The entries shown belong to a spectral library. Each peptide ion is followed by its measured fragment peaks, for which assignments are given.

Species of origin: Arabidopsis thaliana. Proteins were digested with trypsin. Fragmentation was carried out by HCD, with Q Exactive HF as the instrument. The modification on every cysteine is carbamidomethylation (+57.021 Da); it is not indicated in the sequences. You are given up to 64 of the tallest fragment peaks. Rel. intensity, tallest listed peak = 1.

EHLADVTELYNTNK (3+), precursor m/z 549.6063
639.3099	1.000 y5
136.0758	0.810 immonium Y
566.2587	0.528 b5
476.2468	0.447 y4
665.3251	0.446 b6
752.3961	0.421 y6
748.3600	0.418 b7-H2O
129.1024	0.406 y1-H2O
302.0922	0.395
102.0556	0.316 a1
881.4317	0.309 y7
267.1080	0.299 b2
380.1922	0.298 b3
895.4111	0.296 b8
147.1125	0.289 y1
261.1544	0.257 y2
120.0809	0.252
362.2003	0.221 y3
374.6831	0.203 b7-H2O++
110.0716	0.198 immonium H
877.4084	0.192 b8-H2O
231.0972	0.183 int(TE)
249.0968	0.177 b2-H2O
459.2222	0.176 y4-NH3
451.2257	0.100 b4
130.0860	0.097 y1-NH3
766.3694	0.095 b7
986.4149	0.091
280.9724	0.088
211.1441	0.087
249.1590	0.080
730.3508	0.080
175.1184	0.080
622.2878	0.080 y5-NH3
1008.5032	0.076 b9
215.1401	0.074
279.9675	0.072
433.2207	0.070 b4-H2O
621.2977	0.069 y5-H2O
145.0965	0.068
183.1487	0.067
278.1138	0.066 int(YN)
863.4291	0.065 y7-H2O
229.1167	0.064
221.1034	0.063
647.3058	0.062 b6-H2O
201.1227	0.060 int(VT)
216.0976	0.060 int(NT)
197.1287	0.055
137.0589	0.055
637.3270	0.053 a6
1598.3619	0.051
878.4293	0.050
249.1247	0.049
119.8858	0.046
277.1145	0.041
Posterior probability: 0.99

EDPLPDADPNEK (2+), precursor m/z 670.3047
885.3943	1.000 y8
487.2506	0.427 y4
324.1187	0.358 b3-H2O
183.1491	0.344 int(PL-CO)
443.2007	0.275 y8++
342.1292	0.261 b3
211.1440	0.211 int(PL)
245.0767	0.174 b2
399.1508	0.097 int(PDAD)
427.2186	0.087 a4
673.3132	0.084 y6
455.2140	0.082 b4
346.0874	0.078
788.3403	0.060 y7
548.2697	0.060 y10++
810.3969	0.059
116.0709	0.054
1095.5294	0.050 y10
227.0655	0.047 b2-H2O
409.2082	0.045
739.2909	0.042
564.2769	0.042
326.1700	0.040 int(DPL)
602.2776	0.039 y5
998.4739	0.038 y9
313.1399	0.038
199.0714	0.038
213.0862	0.037 int(DP)
217.0822	0.035 a2
437.2023	0.034 b4-H2O
341.1432	0.026 int(PNE)
296.1240	0.026
231.0598	0.025
647.3351	0.023
609.2830	0.023 int(PLPDAD)
470.2243	0.022 y4-NH3
147.1127	0.021 y1
880.4033	0.021
868.3686	0.021 y8-NH3
867.3898	0.021 y8-H2O
314.1350	0.021 a3
229.1541	0.020
209.4270	0.020
809.3661	0.019
129.1018	0.019 y1-H2O
276.1548	0.017 y2
499.7440	0.017 y9++
338.1823	0.017
415.9844	0.016
284.0875	0.016
102.0551	0.016 a1
115.0866	0.016
413.1298	0.016
469.2412	0.016 y4-H2O
284.1241	0.015 int(PDA)
185.0920	0.014 int(DP-CO)
181.0607	0.014
879.4007	0.013
816.4154	0.013
808.3646	0.013
363.1864	0.012
209.4528	0.012
301.9683	0.011
201.1225	0.011
Posterior probability: 0.99

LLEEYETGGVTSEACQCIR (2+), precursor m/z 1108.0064
1124.4785	1.000 y9
1337.5985	0.746 y12
1438.6315	0.585 y13
227.1752	0.453 b2
301.9513	0.413
1023.4382	0.407 y8
175.1195	0.363 y1
736.3211	0.358 y5
936.4044	0.318 y7
1567.6810	0.305 y14
807.3589	0.297 y6
199.1809	0.281 a2
1280.5825	0.280 y11
259.0930	0.270 int(EE)
485.2612	0.264 b4
448.2338	0.245 y3
293.1139	0.146 int(EY)
2267.6272	0.137
576.2889	0.136 y4
356.2167	0.124 b3
422.1588	0.112 int(EEY)
1223.5442	0.108 y10
620.3297	0.106
603.3065	0.104
517.2281	0.103
1091.5194	0.101 b10
992.4694	0.099 b9
404.1426	0.097 int(EEY-H2O)
372.1758	0.093 int(LEE)
1731.7225	0.092
747.3176	0.084
1529.5833	0.082
777.3669	0.081 b6
1957.5240	0.080
243.1351	0.079 int(LE)
765.3344	0.078
535.2427	0.076 int(LEEY)
533.1810	0.071
406.2005	0.069
108.6699	0.063
499.5995	0.062
120.8781	0.061
173.4306	0.054
Posterior probability: 0.99